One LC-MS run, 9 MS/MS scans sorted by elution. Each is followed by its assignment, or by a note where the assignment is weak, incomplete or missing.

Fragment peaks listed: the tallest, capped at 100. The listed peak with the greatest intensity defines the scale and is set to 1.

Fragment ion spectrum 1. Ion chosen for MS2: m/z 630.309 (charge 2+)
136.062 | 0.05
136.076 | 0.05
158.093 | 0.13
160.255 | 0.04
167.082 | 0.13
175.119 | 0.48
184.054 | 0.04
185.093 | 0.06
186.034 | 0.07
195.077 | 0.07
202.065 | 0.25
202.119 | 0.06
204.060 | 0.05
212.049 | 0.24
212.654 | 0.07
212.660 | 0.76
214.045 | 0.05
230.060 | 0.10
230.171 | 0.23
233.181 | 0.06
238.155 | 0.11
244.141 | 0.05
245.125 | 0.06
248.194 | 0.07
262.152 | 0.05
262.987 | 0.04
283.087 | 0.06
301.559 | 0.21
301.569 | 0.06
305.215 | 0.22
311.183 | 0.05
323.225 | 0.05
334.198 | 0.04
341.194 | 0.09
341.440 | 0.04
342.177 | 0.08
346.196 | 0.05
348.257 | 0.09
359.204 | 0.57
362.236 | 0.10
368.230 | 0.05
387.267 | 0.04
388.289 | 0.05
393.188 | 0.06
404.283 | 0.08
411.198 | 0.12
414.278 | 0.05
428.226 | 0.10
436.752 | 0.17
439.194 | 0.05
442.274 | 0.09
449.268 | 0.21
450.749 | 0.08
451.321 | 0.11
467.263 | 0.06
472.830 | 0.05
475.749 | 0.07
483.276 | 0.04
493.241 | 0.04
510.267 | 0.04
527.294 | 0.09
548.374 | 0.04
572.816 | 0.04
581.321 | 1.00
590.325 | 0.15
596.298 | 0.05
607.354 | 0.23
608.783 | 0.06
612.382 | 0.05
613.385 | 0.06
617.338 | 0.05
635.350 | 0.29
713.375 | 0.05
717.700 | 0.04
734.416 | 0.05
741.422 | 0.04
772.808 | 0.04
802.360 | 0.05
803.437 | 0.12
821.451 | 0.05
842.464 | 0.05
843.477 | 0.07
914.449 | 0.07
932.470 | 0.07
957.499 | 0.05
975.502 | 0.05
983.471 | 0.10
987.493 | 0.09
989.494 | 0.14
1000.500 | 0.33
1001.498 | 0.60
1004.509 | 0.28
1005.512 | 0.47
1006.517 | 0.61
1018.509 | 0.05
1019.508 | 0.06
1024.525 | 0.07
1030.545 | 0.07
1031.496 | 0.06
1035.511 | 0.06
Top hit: [+304.2071]-GSWVS[+79.9663]PSR
P(correct): 99%
Elemental formula: C46[13C]7H84N13[15N]2O18P | Matched intensity: 32% | Measured neutral mass: 1258.603 Da
Interpreted peaks: 175.12 y1; 262.15 y2; 359.20 y3; 362.24 b1; 449.27 b2; 635.35 b3; 734.42 b4; 158.09 y1-17; 244.14 y2-18; 245.13 y2-17; 341.19 y3-18; 342.18 y3-17; 428.23 y4-98; 527.29 y5-98; 713.38 y6-98; 617.34 b3-18; 803.44 b5-98; 607.35 a3; 581.32 parent-98^2+; 305.22 cleaved tag

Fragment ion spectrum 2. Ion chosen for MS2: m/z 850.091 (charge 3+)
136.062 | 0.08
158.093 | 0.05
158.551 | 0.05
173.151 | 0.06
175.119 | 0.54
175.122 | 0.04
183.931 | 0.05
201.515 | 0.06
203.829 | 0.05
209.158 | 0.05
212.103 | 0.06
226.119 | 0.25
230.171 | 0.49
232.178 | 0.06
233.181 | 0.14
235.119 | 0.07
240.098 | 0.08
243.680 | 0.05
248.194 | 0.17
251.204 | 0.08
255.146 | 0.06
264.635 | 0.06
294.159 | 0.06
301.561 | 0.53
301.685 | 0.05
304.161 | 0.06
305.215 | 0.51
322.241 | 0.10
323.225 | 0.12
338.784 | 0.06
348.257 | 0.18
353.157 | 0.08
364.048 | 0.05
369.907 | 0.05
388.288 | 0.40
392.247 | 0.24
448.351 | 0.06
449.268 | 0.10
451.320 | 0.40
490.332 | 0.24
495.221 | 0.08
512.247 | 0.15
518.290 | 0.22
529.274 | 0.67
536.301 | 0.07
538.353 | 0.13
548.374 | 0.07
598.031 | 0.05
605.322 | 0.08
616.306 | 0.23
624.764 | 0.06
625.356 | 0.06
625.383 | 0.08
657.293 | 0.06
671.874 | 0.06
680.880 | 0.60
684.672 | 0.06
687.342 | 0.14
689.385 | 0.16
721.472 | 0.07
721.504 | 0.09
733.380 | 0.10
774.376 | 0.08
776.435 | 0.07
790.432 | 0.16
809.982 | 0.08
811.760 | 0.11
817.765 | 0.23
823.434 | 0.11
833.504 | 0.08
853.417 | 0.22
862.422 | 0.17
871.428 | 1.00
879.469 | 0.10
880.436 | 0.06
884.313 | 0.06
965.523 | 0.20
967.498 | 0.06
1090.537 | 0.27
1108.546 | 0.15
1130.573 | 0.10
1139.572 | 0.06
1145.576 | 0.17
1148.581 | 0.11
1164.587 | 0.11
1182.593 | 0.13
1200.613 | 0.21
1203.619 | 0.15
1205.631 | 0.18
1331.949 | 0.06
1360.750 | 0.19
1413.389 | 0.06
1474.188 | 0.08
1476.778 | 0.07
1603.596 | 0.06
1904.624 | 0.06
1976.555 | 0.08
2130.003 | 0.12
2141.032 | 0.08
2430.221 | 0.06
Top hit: [+304.2071]-SGSS[+79.9663]QELDGK[+304.2071]PSASPQER
P(correct): 90%
Other candidates: [+304.2071]-SGS[+79.9663]SQELDGK[+304.2071]PSASPQER - 5%
Too few site-determining ions to place the modification firmly.
Elemental formula: C90[13C]14H173N26[15N]4O41P | Matched intensity: 41% | Measured neutral mass: 2547.251 Da
Interpreted peaks, taking the likeliest candidate: 175.12 y1; 304.16 y2; 529.27 y4; 616.31 y5; 687.34 y6; 774.38 y7; 871.43 y8; 1360.75 y10; 680.88 y10^2+; 392.25 b1; 449.27 b2; 536.30 b3; 158.09 y1-17; 512.25 y4-17; 853.42 y8-18; 671.87 y10-18^2+; 518.29 b3-18; 605.32 b4-98; 733.38 b5-98; 862.42 b6-98; 1090.54 b8-98; 790.43 b10-98^2+; 305.22 cleaved tag

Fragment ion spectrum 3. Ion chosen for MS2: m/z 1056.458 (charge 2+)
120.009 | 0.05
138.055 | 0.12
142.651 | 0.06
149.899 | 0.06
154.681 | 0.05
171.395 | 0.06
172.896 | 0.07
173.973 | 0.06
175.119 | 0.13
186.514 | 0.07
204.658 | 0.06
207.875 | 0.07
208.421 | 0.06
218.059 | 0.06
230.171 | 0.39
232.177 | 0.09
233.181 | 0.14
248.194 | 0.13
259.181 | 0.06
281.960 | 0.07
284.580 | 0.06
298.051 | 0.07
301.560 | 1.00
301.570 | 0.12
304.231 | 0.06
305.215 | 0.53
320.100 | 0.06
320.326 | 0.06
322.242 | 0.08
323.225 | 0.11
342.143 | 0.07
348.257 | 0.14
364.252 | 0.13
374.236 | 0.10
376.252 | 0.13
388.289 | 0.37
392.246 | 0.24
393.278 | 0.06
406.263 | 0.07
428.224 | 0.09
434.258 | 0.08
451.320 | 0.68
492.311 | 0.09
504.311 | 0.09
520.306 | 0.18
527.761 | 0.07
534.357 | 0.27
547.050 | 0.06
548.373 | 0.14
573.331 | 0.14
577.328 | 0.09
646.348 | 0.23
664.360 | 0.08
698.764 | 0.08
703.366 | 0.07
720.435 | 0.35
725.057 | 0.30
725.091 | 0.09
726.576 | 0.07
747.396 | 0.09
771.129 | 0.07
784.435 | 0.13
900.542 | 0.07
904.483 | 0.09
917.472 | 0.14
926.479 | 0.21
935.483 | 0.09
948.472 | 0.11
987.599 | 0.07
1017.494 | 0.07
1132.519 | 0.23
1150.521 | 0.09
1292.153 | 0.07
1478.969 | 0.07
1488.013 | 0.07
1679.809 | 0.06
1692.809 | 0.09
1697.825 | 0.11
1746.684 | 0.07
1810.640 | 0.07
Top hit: [+304.2071]-SQGST[+79.9663]SNS[+79.9663]DWM[+15.9949]K[+304.2071]
P(correct): 45%
Other candidates: [+304.2071]-SQGSTS[+79.9663]NS[+79.9663]DWM[+15.9949]K[+304.2071] - 40%; [+304.2071]-SQGST[+79.9663]S[+79.9663]NSDWM[+15.9949]K[+304.2071] - 10%
Too few site-determining ions to place the modification firmly.
Measured neutral mass: 2110.901 Da
Interpreted peaks, taking the likeliest candidate: 451.32 y1; 784.44 y3; 392.25 b1; 520.31 b2; 577.33 b3; 664.36 b4; 534.36 y2-64; 720.44 y3-64; 646.35 b4-18; 747.40 b5-98; 948.47 b7-98; 364.25 a1; 492.31 a2; 305.22 cleaved tag

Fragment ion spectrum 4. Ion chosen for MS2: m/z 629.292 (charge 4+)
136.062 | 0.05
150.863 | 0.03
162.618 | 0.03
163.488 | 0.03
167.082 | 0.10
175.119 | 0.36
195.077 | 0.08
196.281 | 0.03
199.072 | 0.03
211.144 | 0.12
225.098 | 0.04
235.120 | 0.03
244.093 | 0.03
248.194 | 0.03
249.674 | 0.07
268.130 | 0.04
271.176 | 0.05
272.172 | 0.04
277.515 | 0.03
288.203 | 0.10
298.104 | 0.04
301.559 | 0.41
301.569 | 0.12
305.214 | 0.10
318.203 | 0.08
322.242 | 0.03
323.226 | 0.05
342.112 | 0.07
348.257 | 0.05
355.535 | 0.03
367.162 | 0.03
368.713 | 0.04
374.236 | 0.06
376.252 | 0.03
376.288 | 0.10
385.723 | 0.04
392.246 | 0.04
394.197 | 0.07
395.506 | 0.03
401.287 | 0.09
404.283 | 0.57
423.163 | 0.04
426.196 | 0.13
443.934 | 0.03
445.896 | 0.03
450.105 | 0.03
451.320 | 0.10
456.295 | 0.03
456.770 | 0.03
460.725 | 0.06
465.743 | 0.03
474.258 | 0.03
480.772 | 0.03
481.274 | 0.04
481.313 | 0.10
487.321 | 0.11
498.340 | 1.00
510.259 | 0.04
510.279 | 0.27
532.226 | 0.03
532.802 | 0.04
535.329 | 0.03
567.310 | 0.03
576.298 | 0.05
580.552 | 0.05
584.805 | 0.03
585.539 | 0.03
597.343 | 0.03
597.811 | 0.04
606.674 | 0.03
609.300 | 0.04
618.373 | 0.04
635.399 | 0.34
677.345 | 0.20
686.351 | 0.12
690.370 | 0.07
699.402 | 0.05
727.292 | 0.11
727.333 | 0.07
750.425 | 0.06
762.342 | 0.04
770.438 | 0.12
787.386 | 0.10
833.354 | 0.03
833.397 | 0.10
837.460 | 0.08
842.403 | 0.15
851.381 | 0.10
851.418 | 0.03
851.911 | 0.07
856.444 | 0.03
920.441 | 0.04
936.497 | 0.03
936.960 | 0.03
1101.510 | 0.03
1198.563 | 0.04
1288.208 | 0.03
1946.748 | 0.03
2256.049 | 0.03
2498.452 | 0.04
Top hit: [+304.2071]-SLHRNSTSS[+79.9663]DQS[+79.9663]DHPLLR
P(correct): 30%
Other candidates: [+304.2071]-SLHRNSTS[+79.9663]SDQS[+79.9663]DHPLLR - 20%; [+304.2071]-SLHRNS[+79.9663]TSSDQS[+79.9663]DHPLLR - 15%; [+304.2071]-SLHRNST[+79.9663]SSDQS[+79.9663]DHPLLR - 15%
Too few site-determining ions to place the modification firmly.
Measured neutral mass: 2513.139 Da
Interpreted peaks, taking the likeliest candidate: 175.12 y1; 288.20 y2; 401.29 y3; 498.34 y4; 249.67 y4^2+; 635.40 y5; 318.20 y5^2+; 750.43 y6; 392.25 b1; 456.77 b5^2+; 271.18 y2-17; 481.31 y4-17; 618.37 y5-17; 474.26 y8-98^2+; 487.32 b2-18; 686.35 b10-98^2+; 305.21 cleaved tag

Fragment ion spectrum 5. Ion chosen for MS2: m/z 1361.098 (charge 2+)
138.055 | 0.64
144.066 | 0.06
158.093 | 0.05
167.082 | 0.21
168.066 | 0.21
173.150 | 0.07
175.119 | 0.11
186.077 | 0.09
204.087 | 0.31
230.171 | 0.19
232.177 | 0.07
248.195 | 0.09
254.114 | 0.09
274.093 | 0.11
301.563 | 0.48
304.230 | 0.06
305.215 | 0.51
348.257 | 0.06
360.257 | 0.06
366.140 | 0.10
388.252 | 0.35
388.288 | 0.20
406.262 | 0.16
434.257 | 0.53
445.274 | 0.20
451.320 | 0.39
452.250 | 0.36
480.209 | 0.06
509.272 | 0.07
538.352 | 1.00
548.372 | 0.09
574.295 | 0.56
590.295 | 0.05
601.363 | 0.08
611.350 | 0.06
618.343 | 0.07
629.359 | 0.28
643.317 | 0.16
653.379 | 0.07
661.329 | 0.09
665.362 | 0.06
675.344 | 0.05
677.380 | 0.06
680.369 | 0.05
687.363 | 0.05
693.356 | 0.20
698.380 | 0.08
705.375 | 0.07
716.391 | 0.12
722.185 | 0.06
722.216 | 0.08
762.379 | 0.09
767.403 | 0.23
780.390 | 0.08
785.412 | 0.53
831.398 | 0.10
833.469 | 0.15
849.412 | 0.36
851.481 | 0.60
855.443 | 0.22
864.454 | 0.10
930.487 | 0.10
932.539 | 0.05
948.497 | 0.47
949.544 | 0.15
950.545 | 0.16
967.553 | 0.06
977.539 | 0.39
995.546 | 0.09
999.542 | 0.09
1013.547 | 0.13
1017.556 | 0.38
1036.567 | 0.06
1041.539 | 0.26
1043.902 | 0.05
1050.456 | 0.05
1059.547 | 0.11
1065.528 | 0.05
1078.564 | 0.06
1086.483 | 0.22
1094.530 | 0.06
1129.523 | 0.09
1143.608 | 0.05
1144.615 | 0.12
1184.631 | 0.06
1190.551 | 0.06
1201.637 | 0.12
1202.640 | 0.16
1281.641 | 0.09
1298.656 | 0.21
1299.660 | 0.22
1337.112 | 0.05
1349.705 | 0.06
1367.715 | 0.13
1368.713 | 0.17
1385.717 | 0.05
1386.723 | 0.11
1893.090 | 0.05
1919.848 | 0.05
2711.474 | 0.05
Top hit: [+304.2071]-EPSSPGTDDVFTPGSSDS[+79.9663]PSSQR
P(correct): 60%
Other candidates: [+304.2071]-EPSSPGTDDVFTPGSS[+79.9663]DSPSSQR - 10%; [+304.2071]-EPSSPGTDDVFTPGS[+79.9663]SDSPSSQR - 10%; [+304.2071]-EPSSPGTDDVFT[+79.9663]PGSSDSPSSQR - 5%
Too few site-determining ions to place the modification firmly.
Measured neutral mass: 2720.181 Da
Interpreted peaks, taking the likeliest candidate: 175.12 y1; 574.30 y5; 434.26 b1; 618.34 b3; 705.38 b4; 1190.55 b9; 158.09 y1-17; 643.32 y6-98; 1086.48 y11-98; 687.36 b4-18; 406.26 a1; 677.38 a4; 305.22 cleaved tag

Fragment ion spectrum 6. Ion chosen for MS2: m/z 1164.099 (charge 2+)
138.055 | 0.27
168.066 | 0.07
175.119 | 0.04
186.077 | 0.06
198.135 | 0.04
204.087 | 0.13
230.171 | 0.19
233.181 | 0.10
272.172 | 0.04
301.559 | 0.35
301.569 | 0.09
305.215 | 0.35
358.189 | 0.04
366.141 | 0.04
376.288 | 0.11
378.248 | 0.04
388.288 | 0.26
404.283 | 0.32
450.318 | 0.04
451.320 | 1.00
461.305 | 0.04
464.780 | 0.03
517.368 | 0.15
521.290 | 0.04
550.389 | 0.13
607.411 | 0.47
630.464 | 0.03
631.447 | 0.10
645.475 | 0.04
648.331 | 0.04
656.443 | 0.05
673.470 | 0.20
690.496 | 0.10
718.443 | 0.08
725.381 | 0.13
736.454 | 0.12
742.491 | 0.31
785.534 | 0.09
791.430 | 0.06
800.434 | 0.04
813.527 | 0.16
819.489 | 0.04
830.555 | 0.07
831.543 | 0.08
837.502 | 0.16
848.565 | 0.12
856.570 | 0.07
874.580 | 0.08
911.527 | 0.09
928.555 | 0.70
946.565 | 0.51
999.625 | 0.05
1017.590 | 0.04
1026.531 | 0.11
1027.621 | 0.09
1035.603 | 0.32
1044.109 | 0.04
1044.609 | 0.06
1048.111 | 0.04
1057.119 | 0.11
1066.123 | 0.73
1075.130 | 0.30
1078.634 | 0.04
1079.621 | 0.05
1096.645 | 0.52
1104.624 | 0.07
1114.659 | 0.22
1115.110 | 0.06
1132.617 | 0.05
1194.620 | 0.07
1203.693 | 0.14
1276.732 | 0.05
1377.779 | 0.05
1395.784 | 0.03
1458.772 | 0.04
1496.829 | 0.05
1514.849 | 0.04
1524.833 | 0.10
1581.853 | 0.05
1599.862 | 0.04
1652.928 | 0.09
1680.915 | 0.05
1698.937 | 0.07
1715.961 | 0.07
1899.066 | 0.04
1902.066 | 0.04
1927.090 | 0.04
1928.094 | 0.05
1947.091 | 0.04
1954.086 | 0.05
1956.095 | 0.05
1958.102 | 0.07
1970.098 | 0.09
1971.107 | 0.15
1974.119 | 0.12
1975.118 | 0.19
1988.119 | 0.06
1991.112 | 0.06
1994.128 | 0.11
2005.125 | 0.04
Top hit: [+304.2071]-VIRS[+79.9663]ADVS[+79.9663]PTTEGVK[+304.2071]
P(correct): 90%
Other candidates: [+304.2071]-VIRS[+79.9663]ADVSPT[+79.9663]TEGVK[+304.2071] - 5%
Too few site-determining ions to place the modification firmly.
Elemental formula: C82[13C]14H167N21[15N]4O36P2 | Matched intensity: 41% | Measured neutral mass: 2326.183 Da
Interpreted peaks, taking the likeliest candidate: 451.32 y1; 550.39 y2; 607.41 y3; 736.45 y4; 837.50 y5; 1035.60 y7; 404.28 b1; 517.37 b2; 673.47 b3; 1026.53 b6; 718.44 y4-18; 819.49 y5-18; 1017.59 y7-18; 1104.62 y8-98; 1203.69 y9-98; 656.44 b3-17; 742.49 b4-98; 813.53 b5-98; 928.56 b6-98; 1027.62 b7-98; 1194.62 b8-98; 376.29 a1; 645.48 a3; 1115.11 parent-98^2+; 305.22 cleaved tag

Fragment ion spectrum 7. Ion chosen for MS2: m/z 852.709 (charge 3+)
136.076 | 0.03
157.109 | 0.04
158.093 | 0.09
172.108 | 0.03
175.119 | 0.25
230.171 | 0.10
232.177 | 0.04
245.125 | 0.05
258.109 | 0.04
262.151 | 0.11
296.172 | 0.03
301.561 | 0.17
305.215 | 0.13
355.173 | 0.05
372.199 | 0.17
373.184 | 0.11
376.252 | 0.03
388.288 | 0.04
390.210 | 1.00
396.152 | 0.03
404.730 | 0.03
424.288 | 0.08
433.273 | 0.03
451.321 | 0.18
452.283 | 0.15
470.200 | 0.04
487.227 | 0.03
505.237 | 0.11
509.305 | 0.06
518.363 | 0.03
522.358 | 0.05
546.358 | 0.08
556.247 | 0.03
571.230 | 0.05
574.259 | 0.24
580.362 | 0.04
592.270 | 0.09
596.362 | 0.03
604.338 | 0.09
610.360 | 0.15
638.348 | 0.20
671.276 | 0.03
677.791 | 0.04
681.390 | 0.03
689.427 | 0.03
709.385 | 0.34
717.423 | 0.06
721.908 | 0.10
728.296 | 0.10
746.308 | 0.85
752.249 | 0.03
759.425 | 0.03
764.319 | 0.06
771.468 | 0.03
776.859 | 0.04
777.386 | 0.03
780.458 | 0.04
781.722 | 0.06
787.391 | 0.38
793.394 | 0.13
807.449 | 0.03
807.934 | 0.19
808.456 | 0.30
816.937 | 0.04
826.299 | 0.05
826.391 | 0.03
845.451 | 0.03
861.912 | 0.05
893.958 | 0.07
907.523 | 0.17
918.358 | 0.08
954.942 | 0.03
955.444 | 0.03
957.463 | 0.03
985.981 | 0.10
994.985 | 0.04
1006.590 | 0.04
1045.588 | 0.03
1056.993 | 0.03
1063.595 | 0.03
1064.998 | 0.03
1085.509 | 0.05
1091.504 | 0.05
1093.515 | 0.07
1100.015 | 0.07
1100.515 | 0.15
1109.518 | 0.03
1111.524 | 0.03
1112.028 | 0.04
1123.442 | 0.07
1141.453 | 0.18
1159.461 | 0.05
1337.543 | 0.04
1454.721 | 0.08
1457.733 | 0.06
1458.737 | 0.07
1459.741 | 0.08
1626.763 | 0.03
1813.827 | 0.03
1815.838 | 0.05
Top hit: [+304.2071]-FGEAVVVGRPGS[+79.9663]GDGDS[+79.9663]DQSR
P(correct): 99%
Elemental formula: C93[13C]7H161N29[15N]2O43P2 | Matched intensity: 56% | Measured neutral mass: 2555.105 Da
Interpreted peaks: 175.12 y1; 262.15 y2; 390.21 y3; 505.24 y4; 452.28 b1; 509.31 b2; 638.35 b3; 709.39 b4; 808.46 b5; 907.52 b6; 1006.59 b7; 610.36 b9^2+; 157.11 y1-18; 158.09 y1-17; 245.13 y2-17; 372.20 y3-18; 373.18 y3-17; 487.23 y4-18; 574.26 y5-98; 746.31 y7-98; 918.36 y9-98; 721.91 b12-98^2+; 807.93 b14-98^2+; 893.96 b16-98^2+; 424.29 a1; 681.39 a4; 780.46 a5; 258.11 internal GEA; 305.22 cleaved tag

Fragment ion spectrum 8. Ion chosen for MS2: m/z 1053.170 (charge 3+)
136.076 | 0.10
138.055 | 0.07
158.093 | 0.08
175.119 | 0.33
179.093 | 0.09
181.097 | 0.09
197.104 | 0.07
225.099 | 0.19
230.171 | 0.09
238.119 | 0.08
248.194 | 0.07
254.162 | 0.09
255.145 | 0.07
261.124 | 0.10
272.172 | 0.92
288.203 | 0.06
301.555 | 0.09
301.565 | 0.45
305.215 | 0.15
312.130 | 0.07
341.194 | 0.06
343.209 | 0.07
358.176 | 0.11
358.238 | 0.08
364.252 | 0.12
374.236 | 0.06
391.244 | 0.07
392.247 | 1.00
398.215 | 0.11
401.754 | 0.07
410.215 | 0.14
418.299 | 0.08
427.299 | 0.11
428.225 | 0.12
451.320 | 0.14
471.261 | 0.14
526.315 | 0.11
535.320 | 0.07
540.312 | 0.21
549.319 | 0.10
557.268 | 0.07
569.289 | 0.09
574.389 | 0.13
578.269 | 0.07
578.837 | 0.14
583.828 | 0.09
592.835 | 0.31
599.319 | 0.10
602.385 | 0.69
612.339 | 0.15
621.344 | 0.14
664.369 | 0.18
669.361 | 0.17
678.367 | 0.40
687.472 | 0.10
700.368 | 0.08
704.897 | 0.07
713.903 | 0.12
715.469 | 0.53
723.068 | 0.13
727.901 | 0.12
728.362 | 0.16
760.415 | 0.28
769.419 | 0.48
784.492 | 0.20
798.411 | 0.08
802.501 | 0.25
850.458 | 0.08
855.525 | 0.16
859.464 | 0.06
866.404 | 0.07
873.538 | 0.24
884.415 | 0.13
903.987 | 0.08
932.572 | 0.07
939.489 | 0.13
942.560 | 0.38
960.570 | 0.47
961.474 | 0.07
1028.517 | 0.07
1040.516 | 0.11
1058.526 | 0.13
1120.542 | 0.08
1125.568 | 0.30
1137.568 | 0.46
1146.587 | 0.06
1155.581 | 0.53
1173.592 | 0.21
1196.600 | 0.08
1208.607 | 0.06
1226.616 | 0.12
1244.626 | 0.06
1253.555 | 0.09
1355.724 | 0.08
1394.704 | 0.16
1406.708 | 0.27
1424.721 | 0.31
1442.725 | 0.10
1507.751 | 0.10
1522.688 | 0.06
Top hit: [+304.2071]-SPLLSASHSGNVT[+79.9663]PTAPPYLQESS[+79.9663]PR
P(correct): 98%
Elemental formula: C125[13C]7H212N34[15N]2O49P2 | Matched intensity: 65% | Measured neutral mass: 3156.488 Da
Interpreted peaks: 175.12 y1; 272.17 y2; 1253.56 y10; 1522.69 y13; 392.25 b1; 602.39 b3; 715.47 b4; 802.50 b5; 873.54 b6; 960.57 b7; 549.32 b8^2+; 592.84 b9^2+; 621.34 b10^2+; 1355.72 b11; 678.37 b11^2+; 727.90 b12^2+; 158.09 y1-17; 254.16 y2-18; 255.15 y2-17; 341.19 y3-98; 428.23 y4-98; 557.27 y5-98; 798.41 y7-98; 961.47 y8-98; 1058.53 y9-98; 1155.58 y10-98; 1226.62 y11-98; 1424.72 y13-98; 784.49 b5-18; 855.53 b6-18; 942.56 b7-18; 540.31 b8-18^2+; 583.83 b9-18^2+; 612.34 b10-18^2+; 669.36 b11-18^2+; 769.42 b13-98^2+; 903.99 b16-98^2+; 364.25 a1; 574.39 a3; 687.47 a4; 932.57 a7; 197.10 internal SH-28; 225.10 internal SH; 261.12 internal PY; 312.13 internal SHS; 358.18 internal PPY; 471.26 internal PPYL; 599.32 internal PPYLQ; 728.36 internal PPYLQE; 136.08 imm(Y); 305.22 cleaved tag

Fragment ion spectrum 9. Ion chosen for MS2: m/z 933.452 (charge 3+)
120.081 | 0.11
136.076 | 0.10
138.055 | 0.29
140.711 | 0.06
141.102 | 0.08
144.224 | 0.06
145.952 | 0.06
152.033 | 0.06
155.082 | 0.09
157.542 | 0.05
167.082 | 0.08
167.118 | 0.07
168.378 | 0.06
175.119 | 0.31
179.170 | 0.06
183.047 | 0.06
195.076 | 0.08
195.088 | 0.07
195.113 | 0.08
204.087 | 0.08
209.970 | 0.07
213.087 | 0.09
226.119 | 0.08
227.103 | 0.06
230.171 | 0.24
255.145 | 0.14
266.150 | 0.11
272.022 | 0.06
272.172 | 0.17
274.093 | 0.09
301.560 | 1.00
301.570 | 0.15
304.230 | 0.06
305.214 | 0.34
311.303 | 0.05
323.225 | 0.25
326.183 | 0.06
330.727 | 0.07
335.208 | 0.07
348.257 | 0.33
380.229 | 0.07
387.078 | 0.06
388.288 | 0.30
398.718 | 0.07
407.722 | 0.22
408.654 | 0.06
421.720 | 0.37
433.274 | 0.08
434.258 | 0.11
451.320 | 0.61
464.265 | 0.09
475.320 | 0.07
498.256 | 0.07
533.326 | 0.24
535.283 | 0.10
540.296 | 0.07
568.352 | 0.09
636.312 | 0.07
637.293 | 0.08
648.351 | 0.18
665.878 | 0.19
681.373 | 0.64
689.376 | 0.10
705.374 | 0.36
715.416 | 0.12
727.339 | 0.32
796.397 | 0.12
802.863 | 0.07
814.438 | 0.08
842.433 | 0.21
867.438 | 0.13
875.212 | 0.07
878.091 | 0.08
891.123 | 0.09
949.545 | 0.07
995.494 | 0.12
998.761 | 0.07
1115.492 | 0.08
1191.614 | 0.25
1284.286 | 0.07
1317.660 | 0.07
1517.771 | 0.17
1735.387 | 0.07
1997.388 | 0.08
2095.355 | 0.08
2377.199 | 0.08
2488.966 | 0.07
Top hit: [+304.2071]-LDDGHLNNSLGS[+79.9663]PVQADVYFPR
P(correct): 95%
Elemental formula: C114[13C]7H186N31[15N]2O41P | Matched intensity: 35% | Measured neutral mass: 2797.334 Da
Interpreted peaks: 175.12 y1; 272.17 y2; 681.37 y5; 796.40 y6; 867.44 y7; 995.49 y8; 498.26 y8^2+; 1191.61 y10; 533.33 b2; 648.35 b3; 705.37 b4; 842.43 b5; 421.72 b5^2+; 535.28 b7^2+; 255.15 y2-17; 1317.66 y12-98; 1517.77 y14-98; 814.44 a5; 120.08 imm(F); 136.08 imm(Y); 305.21 cleaved tag

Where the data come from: The sample material stems from Mus musculus. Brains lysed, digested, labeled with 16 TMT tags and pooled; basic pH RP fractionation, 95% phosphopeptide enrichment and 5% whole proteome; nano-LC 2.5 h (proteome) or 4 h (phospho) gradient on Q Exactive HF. Recorded for this sample: material: brain. Protease used: trypsin. Precursors were fragmented using HCD; instrument: Q Exactive HF.